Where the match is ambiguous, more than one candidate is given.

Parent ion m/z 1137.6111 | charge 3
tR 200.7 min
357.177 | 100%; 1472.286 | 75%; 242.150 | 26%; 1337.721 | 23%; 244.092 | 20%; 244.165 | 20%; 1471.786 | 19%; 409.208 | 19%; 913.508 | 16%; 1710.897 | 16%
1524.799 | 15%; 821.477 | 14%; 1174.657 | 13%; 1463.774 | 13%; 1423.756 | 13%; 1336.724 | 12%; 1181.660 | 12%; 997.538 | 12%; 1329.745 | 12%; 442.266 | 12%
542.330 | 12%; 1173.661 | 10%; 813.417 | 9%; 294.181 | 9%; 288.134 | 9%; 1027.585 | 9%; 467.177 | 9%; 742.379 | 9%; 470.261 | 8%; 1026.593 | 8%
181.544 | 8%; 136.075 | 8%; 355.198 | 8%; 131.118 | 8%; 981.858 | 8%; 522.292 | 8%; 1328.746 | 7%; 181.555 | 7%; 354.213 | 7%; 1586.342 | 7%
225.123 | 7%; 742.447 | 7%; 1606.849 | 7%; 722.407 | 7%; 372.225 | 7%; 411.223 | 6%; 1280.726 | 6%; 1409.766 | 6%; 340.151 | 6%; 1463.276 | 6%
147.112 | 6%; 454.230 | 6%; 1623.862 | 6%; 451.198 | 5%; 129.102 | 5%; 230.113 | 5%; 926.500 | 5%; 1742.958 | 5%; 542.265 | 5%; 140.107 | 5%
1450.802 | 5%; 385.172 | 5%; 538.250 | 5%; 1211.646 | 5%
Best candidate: IQDLPPVDLSLVNKDENAIYFLGNSLGLQPK
Conf.: fairly high
Modified residues: none
Chemical formula: C155H248N38O48
Theoretical neutral mass: 3409.8133 Da
Mass error: -0.5 ppm
Share of listed intensity explained: 47%
Protein: Kynureninase (KYNU, Q16719)
Residues: 51-81
Measured neutral mass: 3409.811 Da
Peak annotations:
- b3, 357.177
- b2, 242.150
- y2, 244.165
- PPVD internal, 409.208
- y9, 913.508
- y11 isotope, 1174.657
- b27^2+, 1463.774
- y12, 1336.724
- a4, 442.266
- y5, 542.330
- y11, 1173.661
- PPV internal, 294.181
- b4, 470.261
- y10, 1026.593
- imm. Y, 136.075
- y3-NH3, 355.198
- PPVDL internal, 522.292
- y3-H2O, 354.213
- b2-NH3, 225.123
- y7, 742.447
- y3, 372.225
- b3-NH3, 340.151
- y1, 147.112
- QDLP internal, 454.230
- b30-H2O^2+, 1623.862
- y1-H2O, 129.102

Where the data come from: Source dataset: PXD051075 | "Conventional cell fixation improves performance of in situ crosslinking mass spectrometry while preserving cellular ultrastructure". The study covers Escherichia coli and Homo sapiens. Conditions of this sample: strain: A549; material: cells; treatment: no fixation; dose: 1 mM labeling reagent; time: 30 min labeling; medium: Ham's F-12K with 10% FBS. Proteins were proteolysed with trypsin. MS instrument: Orbitrap Eclipse | fragmentation: HCD.